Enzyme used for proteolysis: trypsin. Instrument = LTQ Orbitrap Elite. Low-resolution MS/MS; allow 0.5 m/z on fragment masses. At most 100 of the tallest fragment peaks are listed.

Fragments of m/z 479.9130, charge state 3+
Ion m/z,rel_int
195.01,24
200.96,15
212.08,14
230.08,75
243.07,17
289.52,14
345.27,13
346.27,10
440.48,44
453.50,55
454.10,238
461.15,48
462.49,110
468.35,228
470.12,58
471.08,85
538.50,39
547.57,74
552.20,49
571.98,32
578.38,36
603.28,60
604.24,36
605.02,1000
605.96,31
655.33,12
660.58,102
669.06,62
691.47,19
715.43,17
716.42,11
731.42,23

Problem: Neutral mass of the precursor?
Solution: Taking the proton mass 1.00728 off the m/z and then multiplying by 3 gives 1436.717 Da.

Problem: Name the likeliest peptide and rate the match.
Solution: TQDEC[Carbamidomethyl]ILHFLR[Label:13C(6)]
Confidence in the match: firm, 99%

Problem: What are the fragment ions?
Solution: 578.38 is y4, 691.47 is y5, 547.57 is y8++, 605.02 is y9++, 669.06 is y10++, 230.08 is b2, 538.50 is y8-H2O++

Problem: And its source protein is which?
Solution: SWI/SNF complex subunit SMARCC1 (SMARCC1, Q92922), residues 653 to 663 (other genes whose proteins hold it: 1).

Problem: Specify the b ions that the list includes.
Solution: b2.

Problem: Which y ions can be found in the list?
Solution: y4, y5, y8, y9 and y10.

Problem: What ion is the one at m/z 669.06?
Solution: The peak at m/z 669.06 belongs to y10++, i.e. the last 10 residues (QDECILHFLR), charge 2+.